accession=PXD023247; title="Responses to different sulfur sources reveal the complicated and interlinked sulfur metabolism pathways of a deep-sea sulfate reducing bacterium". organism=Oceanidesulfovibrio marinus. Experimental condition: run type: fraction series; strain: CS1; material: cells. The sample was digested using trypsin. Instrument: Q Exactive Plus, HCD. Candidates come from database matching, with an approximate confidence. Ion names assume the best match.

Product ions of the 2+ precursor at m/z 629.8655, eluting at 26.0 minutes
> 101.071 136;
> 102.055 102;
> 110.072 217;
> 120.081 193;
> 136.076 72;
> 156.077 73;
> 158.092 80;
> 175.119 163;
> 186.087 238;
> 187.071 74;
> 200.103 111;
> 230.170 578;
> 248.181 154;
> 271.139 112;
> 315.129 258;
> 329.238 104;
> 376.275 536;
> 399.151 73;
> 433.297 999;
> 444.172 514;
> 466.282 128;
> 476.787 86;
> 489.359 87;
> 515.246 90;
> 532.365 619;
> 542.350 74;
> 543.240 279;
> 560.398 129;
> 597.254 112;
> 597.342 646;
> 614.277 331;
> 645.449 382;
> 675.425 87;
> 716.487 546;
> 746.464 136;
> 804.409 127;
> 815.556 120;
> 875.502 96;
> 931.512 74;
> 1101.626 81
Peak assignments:
376.275  y1 +K[TMT6plex]
489.359  y2 +L
560.398  y3 +A
675.425  y4 +D
746.464  y5 +A
875.502  y6 +E
200.103  b2 +QA
271.139  b3 +A
101.071  a1
102.055  E immonium
230.170  whole tag
Match: QAALEADALK[TMT6plex] (confidence 99%)
Elemental formula: C52[13C]4H96N13[15N]O18; Calculated monoisotopic mass: 1257.7132 Da; Residues whose order the peaks leave open: Q1-A2